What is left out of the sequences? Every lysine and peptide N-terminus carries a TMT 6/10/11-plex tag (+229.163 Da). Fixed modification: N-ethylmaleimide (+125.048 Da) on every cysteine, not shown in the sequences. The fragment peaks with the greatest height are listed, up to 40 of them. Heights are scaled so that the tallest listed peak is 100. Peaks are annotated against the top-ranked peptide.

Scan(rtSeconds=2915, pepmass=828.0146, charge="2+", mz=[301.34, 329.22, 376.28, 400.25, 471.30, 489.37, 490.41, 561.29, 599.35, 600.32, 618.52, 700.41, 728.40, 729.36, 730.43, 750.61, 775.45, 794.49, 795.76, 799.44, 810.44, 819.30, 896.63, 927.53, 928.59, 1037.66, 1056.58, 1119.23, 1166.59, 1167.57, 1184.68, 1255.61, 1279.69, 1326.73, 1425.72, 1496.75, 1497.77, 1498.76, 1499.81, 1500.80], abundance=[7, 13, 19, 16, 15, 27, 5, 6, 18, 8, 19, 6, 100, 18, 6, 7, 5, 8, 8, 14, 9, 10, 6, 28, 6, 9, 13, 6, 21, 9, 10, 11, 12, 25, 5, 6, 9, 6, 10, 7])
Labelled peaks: y_1 376.28, y_2 489.37, y_3 618.52, y_6 927.53, y_7 1056.58, y_8 1184.68, y_9 1255.61, y_10 1326.73, b_1 329.22, b_2 400.25, b_3 471.30, b_4 599.35, b_5 728.40, b_8 1037.66, b_9 1166.59, b_10 1279.69, b_6-NH3 810.44, a_1 301.34, a_5 700.41, a_6 799.44, a_7 896.63, p-H2O++ 819.30, y_2 M+1 490.41, b_4 M+1 600.32, b_5 M+1 729.36, y_6 M+1 928.59, b_9 M+1 1167.57
Assignment: VAAQEVPIEIK (prob. 99%)
Mods: only the fixed ones
Monoisotopic mass: 1654.0071 Da
Error: +4.6 ppm
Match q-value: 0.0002
Source protein: Acyl-coenzyme A thioesterase 8 (Acot8, P58137)
Species: Mus musculus
Order not fixed by the main ion series: V6-I8

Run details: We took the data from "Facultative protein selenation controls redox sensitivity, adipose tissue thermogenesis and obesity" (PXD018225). The sample is from Mus musculus. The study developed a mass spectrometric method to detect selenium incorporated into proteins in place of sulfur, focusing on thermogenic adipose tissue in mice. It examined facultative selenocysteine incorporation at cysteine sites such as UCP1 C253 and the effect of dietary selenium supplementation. The proteins had been digested by trypsin. Peptides were fragmented with CID and the spectra were recorded on LTQ Orbitrap Velos. MS2 resolution: low (0.5 m/z tolerance).